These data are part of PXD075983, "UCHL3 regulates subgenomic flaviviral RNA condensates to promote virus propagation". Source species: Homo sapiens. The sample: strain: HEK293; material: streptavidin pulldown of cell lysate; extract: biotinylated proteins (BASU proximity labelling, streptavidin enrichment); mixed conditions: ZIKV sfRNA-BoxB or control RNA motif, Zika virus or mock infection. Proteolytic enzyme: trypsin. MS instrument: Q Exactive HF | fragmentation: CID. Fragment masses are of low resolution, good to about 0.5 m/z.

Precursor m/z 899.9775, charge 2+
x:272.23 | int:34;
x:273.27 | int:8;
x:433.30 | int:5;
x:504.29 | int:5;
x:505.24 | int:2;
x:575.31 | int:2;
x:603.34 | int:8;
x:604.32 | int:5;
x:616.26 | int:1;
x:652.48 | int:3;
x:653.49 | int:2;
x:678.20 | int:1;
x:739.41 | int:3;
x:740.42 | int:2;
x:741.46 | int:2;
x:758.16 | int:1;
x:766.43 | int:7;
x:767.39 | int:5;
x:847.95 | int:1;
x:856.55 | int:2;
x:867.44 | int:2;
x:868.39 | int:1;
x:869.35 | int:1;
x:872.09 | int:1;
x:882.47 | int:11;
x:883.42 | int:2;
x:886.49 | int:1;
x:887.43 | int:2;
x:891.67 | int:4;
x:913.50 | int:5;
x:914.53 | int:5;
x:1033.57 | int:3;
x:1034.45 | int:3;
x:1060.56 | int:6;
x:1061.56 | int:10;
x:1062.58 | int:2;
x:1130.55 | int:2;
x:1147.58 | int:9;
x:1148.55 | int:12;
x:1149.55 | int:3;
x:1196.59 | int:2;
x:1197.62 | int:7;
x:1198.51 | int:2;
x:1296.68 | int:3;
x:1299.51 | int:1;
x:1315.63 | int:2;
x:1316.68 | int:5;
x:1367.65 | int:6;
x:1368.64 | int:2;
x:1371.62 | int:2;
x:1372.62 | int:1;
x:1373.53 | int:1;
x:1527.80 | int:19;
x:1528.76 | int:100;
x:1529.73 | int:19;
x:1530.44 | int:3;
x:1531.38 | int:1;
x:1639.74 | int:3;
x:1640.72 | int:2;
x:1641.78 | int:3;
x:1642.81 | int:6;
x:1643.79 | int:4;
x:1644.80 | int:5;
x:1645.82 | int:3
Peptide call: (+304.21)-QAVYFFSPAPDPR [99%]
Mods: a TMTpro tag on the N-terminus
Monoisotopic mass: 1797.9375 Da
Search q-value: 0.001
Organism: Homo sapiens
Observed mass: 1797.940 Da
Order not fixed by the main ion series: P8-A9, P10-D11, P12-R13
Ion assignments: 272.23 (y2) | 739.41 (y7) | 1033.57 (y9) | 1196.59 (y10) | 433.30 (b1) | 504.29 (b2) | 603.34 (b3) | 766.43 (b4) | 913.50 (b5) | 1060.56 (b6) | 1147.58 (b7) | 1315.63 (b9) | 1527.80 (b11) | 1130.55 (b7-NH3) | 505.24 (b2 13C)